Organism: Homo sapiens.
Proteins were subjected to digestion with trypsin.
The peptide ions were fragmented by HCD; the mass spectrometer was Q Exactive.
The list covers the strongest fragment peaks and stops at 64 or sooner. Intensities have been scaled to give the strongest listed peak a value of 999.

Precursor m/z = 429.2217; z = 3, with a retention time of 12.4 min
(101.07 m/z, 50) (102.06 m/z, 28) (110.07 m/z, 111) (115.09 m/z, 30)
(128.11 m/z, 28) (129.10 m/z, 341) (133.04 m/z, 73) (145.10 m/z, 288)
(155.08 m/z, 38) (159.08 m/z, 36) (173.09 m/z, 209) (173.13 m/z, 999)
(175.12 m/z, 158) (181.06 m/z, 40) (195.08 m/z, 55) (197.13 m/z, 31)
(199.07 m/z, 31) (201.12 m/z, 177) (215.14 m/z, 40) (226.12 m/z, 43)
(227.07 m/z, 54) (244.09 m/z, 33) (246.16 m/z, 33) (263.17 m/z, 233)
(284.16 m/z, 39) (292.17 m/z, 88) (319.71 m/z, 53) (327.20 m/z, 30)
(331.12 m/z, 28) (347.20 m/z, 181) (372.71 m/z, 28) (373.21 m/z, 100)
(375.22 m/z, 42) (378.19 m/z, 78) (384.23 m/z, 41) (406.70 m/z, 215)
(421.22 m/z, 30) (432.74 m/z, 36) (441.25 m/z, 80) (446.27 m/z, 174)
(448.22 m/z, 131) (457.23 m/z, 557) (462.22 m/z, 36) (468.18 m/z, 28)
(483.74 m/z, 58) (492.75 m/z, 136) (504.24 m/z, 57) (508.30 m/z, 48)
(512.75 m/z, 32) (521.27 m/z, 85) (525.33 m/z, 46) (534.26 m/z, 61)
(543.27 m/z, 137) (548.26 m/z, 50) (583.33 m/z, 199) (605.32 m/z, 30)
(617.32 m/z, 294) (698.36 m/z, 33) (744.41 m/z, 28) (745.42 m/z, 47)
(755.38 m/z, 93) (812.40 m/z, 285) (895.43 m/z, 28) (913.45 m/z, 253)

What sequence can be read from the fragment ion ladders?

The precursor has m/z 429.2217 and charge 3+, which gives a neutral mass of 1284.643 Da.

The y series is read from the C-terminus and starts from water plus a proton (19.018):
y1 175.12: +156.10 = R
y2 246.16: +71.04 = A
y3 347.20: +101.04 = T
y4 446.27: +99.07 = V
y5 583.33: +137.06 = H
y6 698.36: +115.03 = a gap consistent with D
y7 755.38: +57.02 = G
y8 812.40: +57.02 = G
y9 913.45: +101.05 = T
Remainder from the last y ion to MH+: 372.20 = an unresolved gap

Reading, N- to C-terminus: {372.20}TGG{115.03}HVTAR (unresolved stretches are given as masses).

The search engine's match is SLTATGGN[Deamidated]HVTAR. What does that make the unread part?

SLTA weighs 372.201, for the gap of 372.20.
N[Deamidated] weighs 115.027, for the gap of 115.03.
Its calculated mass is 1284.642 Da, and the precursor gives 1284.643.

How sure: 0.99
Peak annotations:
110.07  H immonium
145.10  int(TA-CO)
155.08  int(TA-H2O)
159.08  int(TG)
173.09  int(TA)
173.13  a2
175.12  y1
197.13  int(LT-H2O)
201.12  b2
215.14  int(LT)
246.16  y2
284.16  b3-H2O
292.17  y5++
331.12  int(TGGN[Deamidated])
347.20  y3
378.19  y7++
406.70  y8++
446.27  y4
448.22  y9-H2O++
457.23  y9++
483.74  y10-H2O++
492.75  y10++
534.26  y11-H2O++
543.27  y11++
583.33  y5
698.36  y6
755.38  y7
812.40  y8
895.43  y9-H2O
913.45  y9